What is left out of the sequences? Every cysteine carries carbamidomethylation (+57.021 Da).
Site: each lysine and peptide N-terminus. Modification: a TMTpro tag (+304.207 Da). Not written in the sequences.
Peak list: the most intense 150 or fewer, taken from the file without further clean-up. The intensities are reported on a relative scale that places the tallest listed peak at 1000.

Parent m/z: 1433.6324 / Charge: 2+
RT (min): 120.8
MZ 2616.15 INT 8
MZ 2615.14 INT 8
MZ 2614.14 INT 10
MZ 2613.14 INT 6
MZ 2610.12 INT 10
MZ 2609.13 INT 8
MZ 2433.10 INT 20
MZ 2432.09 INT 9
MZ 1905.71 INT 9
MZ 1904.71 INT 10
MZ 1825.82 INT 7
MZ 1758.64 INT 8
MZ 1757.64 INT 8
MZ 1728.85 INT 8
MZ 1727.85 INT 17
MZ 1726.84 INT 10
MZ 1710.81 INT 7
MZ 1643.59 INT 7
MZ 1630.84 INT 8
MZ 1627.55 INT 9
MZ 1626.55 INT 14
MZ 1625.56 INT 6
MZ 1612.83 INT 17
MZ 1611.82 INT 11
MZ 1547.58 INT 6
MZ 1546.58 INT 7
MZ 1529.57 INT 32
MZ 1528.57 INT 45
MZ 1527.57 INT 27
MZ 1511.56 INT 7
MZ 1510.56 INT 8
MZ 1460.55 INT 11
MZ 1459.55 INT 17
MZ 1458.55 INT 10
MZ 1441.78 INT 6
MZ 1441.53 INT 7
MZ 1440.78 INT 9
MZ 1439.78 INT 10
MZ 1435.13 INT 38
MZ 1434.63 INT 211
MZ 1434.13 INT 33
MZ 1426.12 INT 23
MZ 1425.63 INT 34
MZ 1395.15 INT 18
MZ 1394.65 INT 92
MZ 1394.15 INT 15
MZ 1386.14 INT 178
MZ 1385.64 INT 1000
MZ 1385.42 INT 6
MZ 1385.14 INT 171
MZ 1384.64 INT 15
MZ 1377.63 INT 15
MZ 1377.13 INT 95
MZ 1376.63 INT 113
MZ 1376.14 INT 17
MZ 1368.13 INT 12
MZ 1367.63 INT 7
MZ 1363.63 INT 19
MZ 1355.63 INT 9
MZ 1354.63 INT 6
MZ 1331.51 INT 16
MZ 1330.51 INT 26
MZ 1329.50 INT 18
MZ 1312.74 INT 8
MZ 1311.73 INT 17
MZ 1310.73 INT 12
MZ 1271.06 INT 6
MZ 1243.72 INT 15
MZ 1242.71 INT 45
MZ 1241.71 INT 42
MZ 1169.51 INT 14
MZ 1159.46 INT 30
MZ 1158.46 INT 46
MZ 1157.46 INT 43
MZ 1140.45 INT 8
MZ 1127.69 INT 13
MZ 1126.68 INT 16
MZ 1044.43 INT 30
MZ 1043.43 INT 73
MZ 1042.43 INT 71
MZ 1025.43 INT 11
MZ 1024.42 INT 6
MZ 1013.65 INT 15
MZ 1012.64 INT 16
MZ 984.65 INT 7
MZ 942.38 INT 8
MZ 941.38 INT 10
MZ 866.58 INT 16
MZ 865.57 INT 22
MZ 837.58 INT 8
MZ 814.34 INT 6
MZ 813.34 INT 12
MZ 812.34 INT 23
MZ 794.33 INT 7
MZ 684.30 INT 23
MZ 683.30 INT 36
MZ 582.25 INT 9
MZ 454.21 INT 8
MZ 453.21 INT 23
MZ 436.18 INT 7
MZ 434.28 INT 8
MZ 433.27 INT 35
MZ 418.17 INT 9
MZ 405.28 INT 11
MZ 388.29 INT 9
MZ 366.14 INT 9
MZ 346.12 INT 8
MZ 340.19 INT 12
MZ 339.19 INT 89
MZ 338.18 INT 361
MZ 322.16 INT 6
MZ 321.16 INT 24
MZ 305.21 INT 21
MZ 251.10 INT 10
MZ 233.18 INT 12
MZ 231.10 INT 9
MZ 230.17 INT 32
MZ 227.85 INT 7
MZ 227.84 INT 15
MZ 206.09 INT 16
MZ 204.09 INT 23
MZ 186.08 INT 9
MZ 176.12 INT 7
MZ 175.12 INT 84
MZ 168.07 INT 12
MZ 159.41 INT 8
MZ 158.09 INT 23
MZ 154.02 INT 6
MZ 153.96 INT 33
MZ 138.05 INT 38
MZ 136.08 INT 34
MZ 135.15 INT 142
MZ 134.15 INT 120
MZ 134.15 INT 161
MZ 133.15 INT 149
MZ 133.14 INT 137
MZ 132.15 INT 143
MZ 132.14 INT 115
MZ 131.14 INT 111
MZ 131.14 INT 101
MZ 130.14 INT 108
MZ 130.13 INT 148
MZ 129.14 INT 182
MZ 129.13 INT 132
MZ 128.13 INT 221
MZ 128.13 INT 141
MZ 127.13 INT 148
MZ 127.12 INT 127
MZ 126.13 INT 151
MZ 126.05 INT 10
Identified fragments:
y2 338.18
reporter 128.13
reporter 129.14
reporter 134.15
reporter 126.13
reporter 133.15
reporter 127.13
reporter 130.13
reporter 132.15
reporter 135.15
reporter 128.13
reporter 133.14
reporter 129.13
reporter 127.12
reporter 134.15
reporter 132.14
reporter 131.14
reporter 130.14
reporter 131.14
y2 isotope 339.19
y1 175.12
y8 isotope 1043.43
y8 1042.43
y9 isotope 1158.46
b5 isotope 1242.71
y13-H3PO4 isotope 1528.57
y9 1157.46
b5 1241.71
y5 683.30
b1 433.27
Imm-Y 136.08
y13-H3PO4 2nd isotope 1529.57
y9 2nd isotope 1159.46
y8 2nd isotope 1044.43
y13-H3PO4 1527.57
y11 isotope 1330.51
y2-NH3 321.16
y3 453.21
y5 isotope 684.30
y1-NH3 158.09
y6 812.34
b2 865.57
tag ion 305.21
y11 1329.50
y12 isotope 1459.55
b10-H3PO4 isotope 1727.85
b6-H3PO4 isotope 1311.73
b9-H3PO4 isotope 1612.83
b3 1012.64
b2 isotope 866.58
b4 1126.68
y11 2nd isotope 1331.51
b5 2nd isotope 1243.72
precursor-H3PO4 2+ 1384.64
b3 isotope 1013.65
b4 isotope 1127.69
y6 isotope 813.34
y2 2nd isotope 340.19
b6-H3PO4 1310.73
b9-H3PO4 1611.82
y12 2nd isotope 1460.55
a1 405.28
y7 941.38
y12 1458.55
b10-H3PO4 1726.84
b7-H3PO4 1439.78
b7-H3PO4 isotope 1440.78
y4 582.25
b6-H3PO4 2nd isotope 1312.74
a2 837.58
b10-H3PO4 2nd isotope 1728.85
y7 isotope 942.38
y3 isotope 454.21
DTE internal 346.12
b1 isotope 434.28
y1 isotope 176.12
y3-NH3 436.18
a3 984.65
y6-H2O 794.33
y6 2nd isotope 814.34
y2-NH3 isotope 322.16
y8-H2O 1024.42
b7-H3PO4 2nd isotope 1441.78
Potential peptides:
  QKFNDS[Phospho]EGDDTEETEDYR, probability 99%
Formula: C104[13C]14H179N26[15N]4O50P
Precursor mass error: +1.0 ppm
Intensity explained: 62%
Cleavages seen: 16 of 17

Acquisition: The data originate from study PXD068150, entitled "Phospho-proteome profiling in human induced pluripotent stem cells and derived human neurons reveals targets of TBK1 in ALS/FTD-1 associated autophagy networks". Sample organism: Homo sapiens. Protein digestion was performed with trypsin. Which fragmentation method? HCD.